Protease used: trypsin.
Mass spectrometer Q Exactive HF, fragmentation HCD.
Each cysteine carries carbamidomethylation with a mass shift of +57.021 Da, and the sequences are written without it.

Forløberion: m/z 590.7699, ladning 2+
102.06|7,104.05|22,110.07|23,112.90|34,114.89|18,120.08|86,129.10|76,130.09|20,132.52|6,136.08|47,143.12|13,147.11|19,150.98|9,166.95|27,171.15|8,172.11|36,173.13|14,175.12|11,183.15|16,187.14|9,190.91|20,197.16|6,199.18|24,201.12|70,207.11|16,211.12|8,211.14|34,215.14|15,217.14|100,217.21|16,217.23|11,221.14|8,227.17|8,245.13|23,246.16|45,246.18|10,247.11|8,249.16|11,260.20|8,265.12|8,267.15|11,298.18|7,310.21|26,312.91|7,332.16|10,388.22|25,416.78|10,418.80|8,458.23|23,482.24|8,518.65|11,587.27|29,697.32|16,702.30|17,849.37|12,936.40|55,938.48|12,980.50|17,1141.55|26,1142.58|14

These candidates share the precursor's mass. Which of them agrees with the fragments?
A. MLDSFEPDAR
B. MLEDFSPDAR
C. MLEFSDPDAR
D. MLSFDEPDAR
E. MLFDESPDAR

Final answer: D, MLSFDEPDAR. b and y ions matched: 6 for A, 5 for B, 5 for C, 9 for D and 5 for E.

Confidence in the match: 0.99
Fragment ions:
  175.12 y1
  246.16 y2
  458.23 y4
  587.27 y5
  702.30 y6
  849.37 y7
  936.40 y8
  245.13 b2
  332.16 b3
  217.14 a2
  102.06 E immonium
  104.05 M immonium
  120.08 F immonium